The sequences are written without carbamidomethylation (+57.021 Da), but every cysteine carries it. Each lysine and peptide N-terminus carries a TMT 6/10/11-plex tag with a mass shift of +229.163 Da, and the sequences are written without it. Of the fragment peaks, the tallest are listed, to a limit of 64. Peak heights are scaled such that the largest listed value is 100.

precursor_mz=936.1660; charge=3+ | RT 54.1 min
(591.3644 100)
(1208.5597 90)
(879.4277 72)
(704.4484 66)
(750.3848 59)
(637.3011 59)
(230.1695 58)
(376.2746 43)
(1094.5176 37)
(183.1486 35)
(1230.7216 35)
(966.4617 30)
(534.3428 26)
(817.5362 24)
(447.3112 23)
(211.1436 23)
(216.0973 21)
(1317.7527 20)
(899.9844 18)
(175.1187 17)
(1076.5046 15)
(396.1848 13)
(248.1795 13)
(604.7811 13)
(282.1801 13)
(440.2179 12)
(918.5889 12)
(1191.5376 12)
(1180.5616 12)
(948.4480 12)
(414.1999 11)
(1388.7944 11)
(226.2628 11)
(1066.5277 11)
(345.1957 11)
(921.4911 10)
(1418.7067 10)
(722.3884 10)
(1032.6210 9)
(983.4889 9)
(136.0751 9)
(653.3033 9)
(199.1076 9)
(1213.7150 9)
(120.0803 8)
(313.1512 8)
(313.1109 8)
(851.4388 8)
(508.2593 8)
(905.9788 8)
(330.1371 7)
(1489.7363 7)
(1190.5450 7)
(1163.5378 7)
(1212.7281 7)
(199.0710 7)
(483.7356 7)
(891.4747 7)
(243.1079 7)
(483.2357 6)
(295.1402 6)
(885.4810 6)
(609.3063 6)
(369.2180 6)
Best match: DYEIESQNPLASPTNTLLGSAK
Assignment confidence: very high
Alternative assignments: n/a
Chemical formula: C117[13C]8H202N28[15N]2O42
Precursor error: -1.4 ppm
Backbone bonds with an ion: 18 of 21
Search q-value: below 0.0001
Protein match: FMR1-interacting protein NUFIP2 (NUFIP2, Q7Z417)
Protein positions: 618-639
Protein's organism: Homo sapiens
Observed mass: 2805.476 Da
Stretches of unproven order: P9-L10, P13-T14, N15-T16
Annotation:
136.0751 → imm(Y)
183.1486 → PL-CO internal
199.1076 → PT internal
211.1436 → PL internal
216.0973 → SQ internal
230.1695 → cleaved tag
243.1079 → QN internal
282.1801 → PLA internal
295.1402 → PTN-H2O internal
313.1512 → PTN internal
330.1371 → SQN internal
345.1957 → b(1)
376.2746 → y(1)
414.1999 → PTNT internal
447.3112 → y(2)
508.2593 → b(2)
534.3428 → y(3)
591.3644 → y(4)
609.3063 → a(3)
637.3011 → b(3)
704.4484 → y(5)
722.3884 → a(4)
750.3848 → b(4)
817.5362 → y(6)
879.4277 → b(5)
948.4480 → b(6)-H2O
966.4617 → b(6)
1032.6210 → y(8)
1066.5277 → a(7)
1076.5046 → b(7)-H2O
1094.5176 → b(7)
1180.5616 → a(8)
1190.5450 → b(8)-H2O
1191.5376 → b(8)-NH3
1208.5597 → b(8)
1230.7216 → y(10)
1317.7527 → y(11)
1388.7944 → y(12)
1418.7067 → b(10)
1489.7363 → b(11)

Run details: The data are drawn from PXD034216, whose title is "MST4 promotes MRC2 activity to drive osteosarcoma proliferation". Organism of origin: Homo sapiens. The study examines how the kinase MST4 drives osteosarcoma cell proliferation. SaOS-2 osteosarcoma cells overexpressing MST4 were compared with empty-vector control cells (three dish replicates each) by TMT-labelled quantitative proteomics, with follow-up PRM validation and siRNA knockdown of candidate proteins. The sample: strain: SaOS-2; material: osteosarcoma cells; tmt mix: MST4 overexpression and empty vector control, three replicates each. Proteins were cut into peptides with trypsin. Instrument: Orbitrap Fusion, HCD.